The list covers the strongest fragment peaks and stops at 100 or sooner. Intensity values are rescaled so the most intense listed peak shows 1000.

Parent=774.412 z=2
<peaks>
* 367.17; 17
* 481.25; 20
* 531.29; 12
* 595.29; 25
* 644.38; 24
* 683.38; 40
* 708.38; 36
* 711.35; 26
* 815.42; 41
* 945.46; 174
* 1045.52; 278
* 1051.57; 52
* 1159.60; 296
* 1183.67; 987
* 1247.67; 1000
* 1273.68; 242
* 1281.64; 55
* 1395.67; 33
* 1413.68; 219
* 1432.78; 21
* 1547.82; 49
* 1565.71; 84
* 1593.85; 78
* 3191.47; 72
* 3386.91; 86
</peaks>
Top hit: DGKPVETLIGFM[Oxidation]PK
Confidence: 90%
Explained intensity: 54%; Backbone bonds with an ion: 4 of 13; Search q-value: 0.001; Source protein: Thioredoxin (trxA, Q186P6); Location: 81-94; Species: Clostridioides difficile; Neutral mass: 1546.809 Da
What each peak is:
- 1247.67: y11
- 1183.67: y11-CH4SO
- 1547.82: precursor
- 708.38: y6
- 595.29: y5
- 644.38: y6-CH4SO
- 1432.78: y13
- 531.29: y5-CH4SO

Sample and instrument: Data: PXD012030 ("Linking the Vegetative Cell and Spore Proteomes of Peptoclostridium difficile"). Species sampled: Clostridioides difficile 630. The study compares the proteomes of Peptoclostridium difficile vegetative cells and spores. 15N-labelled vegetative cells are mixed with unlabelled spores for relative quantification of proteins shared or specific to each cell form. The sample: strain: 630; method: 15N metabolic labelling; ZIC-HILIC fractionation; nanoLC FT-ICR MS/MS. The protein sample was treated with trypsin for digestion.